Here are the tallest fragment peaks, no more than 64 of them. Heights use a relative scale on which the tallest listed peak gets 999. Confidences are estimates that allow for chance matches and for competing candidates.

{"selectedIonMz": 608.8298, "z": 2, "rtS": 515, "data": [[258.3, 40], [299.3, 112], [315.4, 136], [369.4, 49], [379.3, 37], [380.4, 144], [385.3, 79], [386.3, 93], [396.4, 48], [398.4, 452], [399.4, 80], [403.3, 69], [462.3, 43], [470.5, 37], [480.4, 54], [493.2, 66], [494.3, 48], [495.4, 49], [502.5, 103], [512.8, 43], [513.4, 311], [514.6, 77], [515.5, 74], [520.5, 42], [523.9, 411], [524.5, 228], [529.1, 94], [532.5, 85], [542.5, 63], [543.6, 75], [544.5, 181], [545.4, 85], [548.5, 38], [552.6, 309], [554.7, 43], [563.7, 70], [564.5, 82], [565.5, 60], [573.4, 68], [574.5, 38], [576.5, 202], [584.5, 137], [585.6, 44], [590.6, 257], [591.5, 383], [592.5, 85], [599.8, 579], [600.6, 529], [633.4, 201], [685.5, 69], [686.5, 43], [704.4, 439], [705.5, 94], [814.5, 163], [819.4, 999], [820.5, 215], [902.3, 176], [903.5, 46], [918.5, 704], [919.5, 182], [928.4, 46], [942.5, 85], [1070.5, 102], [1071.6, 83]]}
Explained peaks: 403.3 (y3+ +QQK) | 532.5 (y4+ +E) | 633.4 (y5+ +T) | 704.4 (y6+ +A) | 819.4 (y7+ +D) | 918.5 (y8+ +V) | 523.9 (y9++ +K) | 552.6 (y10++ +G) | 299.3 (b3+ +LGK) | 398.4 (b4+ +V) | 513.4 (b5+ +D) | 584.5 (b6+ +A) | 685.5 (b7+ +T) | 814.5 (b8+ +E) | 942.5 (b9+ +Q) | 1070.5 (b10+ +Q) | 258.3 (y2-NH3+) | 385.3 (y3-H2O+) | 386.3 (y3-NH3+) | 380.4 (b4-H2O+) | 495.4 (b5-H2O+) | 599.8 (parent-H2O++) | 399.4 (b4+ isotope) | 514.6 (b5+ isotope) | 585.6 (b6+ isotope) | 705.5 (y6+ isotope) | 820.5 (y7+ isotope) | 919.5 (y8+ isotope) | 1071.6 (b10+ isotope)
First choice: LGKVDATEQQK
Confidence in the match: 99%
Formula: C51H89N15O19
Monoisotopic mass: 1215.6459 Da
Stretches of unproven order: none

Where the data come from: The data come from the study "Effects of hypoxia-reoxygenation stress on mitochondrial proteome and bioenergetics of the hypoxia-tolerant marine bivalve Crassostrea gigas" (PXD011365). The analysed material came from Magallana gigas. Recorded for this sample: material: gill mitochondria. Digested with trypsin. Tandem mass spectra were obtained by CID. The fragment scans are low resolution (about ±0.5 m/z).